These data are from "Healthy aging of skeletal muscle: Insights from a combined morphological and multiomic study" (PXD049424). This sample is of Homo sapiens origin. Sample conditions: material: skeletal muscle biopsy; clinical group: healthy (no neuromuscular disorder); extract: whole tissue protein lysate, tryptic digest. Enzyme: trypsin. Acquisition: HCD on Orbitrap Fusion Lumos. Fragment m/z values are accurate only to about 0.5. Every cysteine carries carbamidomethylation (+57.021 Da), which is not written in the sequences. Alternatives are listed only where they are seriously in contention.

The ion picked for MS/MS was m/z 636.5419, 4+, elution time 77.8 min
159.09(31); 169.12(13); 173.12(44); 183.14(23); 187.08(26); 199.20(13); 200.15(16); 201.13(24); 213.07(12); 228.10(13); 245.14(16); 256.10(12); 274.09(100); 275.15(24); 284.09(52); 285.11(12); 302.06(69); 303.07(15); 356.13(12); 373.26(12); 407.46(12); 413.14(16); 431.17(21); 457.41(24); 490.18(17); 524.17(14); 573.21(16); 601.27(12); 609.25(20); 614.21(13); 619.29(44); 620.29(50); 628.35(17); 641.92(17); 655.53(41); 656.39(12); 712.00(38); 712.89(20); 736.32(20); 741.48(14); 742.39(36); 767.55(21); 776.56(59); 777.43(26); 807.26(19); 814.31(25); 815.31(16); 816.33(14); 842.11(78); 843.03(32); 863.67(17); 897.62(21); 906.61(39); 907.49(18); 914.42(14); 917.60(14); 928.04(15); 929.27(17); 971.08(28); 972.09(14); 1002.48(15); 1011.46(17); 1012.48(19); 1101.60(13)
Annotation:
274.09 a2
842.11 y14²⁺
302.06 b2
776.56 y13²⁺
284.09 b2-H2O
620.29 y10²⁺
655.53 y11²⁺
906.61 y15²⁺
712.00 y12²⁺
159.09 Imm-W
971.08 y16²⁺
431.17 b3
736.32 y6
1012.48 b17-H2O²⁺
413.14 b3-H2O
573.21 y5
1002.48 y8
1101.60 y9
373.26 y3
What it could be:
1. DWEGDEEMELAHVEHYAELLK, probability 99%
Formula: C112H163N27O39S
Calculated monoisotopic mass: 2542.1322 Da
Explained intensity: 46%
Backbone bonds with an ion: 14 of 20
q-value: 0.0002